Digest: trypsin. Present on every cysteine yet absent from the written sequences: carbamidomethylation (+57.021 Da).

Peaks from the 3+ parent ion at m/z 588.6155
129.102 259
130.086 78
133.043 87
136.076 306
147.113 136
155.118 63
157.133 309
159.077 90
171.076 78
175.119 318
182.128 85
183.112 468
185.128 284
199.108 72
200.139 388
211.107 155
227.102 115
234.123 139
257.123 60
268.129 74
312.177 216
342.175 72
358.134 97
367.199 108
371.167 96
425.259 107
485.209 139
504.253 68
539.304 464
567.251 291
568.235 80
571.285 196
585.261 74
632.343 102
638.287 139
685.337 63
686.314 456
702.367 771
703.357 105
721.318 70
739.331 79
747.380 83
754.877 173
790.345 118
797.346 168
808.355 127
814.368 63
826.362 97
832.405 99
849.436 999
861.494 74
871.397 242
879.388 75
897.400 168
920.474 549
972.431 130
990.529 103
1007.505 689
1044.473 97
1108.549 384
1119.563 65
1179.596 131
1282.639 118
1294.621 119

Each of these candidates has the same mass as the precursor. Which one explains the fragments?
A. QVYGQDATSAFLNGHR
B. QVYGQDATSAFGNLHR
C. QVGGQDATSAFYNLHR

Answer C: QVGGQDATSAFYNLHR. How many b and y ions does each candidate match? 2 for A, 4 for B and 14 for C.

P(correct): 0.90
Explained peaks: y1 175.119 | y2 312.177 | y3 425.259 | y4 539.304 | y5 702.367 | y6 849.436 | y7 920.474 | y8 1007.505 | y8++ 504.253 | y9 1108.549 | y10 1179.596 | y11 1294.621 | b4 342.175 | b6 585.261 | y5-NH3 685.337 | y6-NH3 832.405 | b2-NH3 211.107 | b3-NH3 268.129 | b6-H2O 567.251 | b6-NH3 568.235 | b7-H2O 638.287 | b8-H2O 739.331 | b9-H2O 826.362 | b10-H2O 897.400 | b11-H2O 1044.473 | a2 200.139 | internal SA 159.077 | internal GGQD 358.134 | imm. Y 136.076